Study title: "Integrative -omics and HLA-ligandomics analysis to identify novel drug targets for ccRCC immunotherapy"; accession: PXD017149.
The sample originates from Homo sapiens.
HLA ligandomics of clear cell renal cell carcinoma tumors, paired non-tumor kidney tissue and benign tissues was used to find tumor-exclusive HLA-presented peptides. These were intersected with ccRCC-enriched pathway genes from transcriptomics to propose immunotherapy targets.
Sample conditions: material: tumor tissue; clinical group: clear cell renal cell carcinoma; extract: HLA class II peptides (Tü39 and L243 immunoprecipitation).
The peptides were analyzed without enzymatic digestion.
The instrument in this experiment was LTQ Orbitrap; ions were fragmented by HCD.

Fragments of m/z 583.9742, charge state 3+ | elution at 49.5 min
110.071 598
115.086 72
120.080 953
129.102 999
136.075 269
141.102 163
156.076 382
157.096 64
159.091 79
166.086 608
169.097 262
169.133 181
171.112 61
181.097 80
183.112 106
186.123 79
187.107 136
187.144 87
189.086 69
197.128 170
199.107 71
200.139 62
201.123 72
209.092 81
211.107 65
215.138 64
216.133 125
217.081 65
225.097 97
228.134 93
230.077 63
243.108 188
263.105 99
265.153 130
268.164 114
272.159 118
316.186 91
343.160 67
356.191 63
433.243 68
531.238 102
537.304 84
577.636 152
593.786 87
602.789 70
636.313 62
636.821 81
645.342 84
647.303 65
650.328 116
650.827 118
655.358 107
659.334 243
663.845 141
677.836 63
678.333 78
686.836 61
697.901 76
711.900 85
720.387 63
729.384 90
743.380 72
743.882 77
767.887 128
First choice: SEKGESSGKNVTLPAVF - fairly high
Mods: none | Elemental formula: C76H124N20O27 | Calculated mass: 1748.8945 Da | Precursor mass error: +3.6 ppm | Matched intensity: 30% | Cleavages seen: 6 of 16 | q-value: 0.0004 | Organism: Homo sapiens | Order taken from the database: S1-E2, K3-E5, S6-T12, P14-A15
Identified fragments: y1+ 166.086, y2+ 265.153, y4+ 433.243, b2+ 217.081, b5+ 531.238, b12++ 602.789, b13++ 659.334, b15++ 743.380, b12-H2O++ 593.786, b13-H2O++ 650.328, a2+ 189.086, internal PAV 268.164, immonium F 120.080, b13-H2O++ 13C 650.827, b15++ 13C 743.882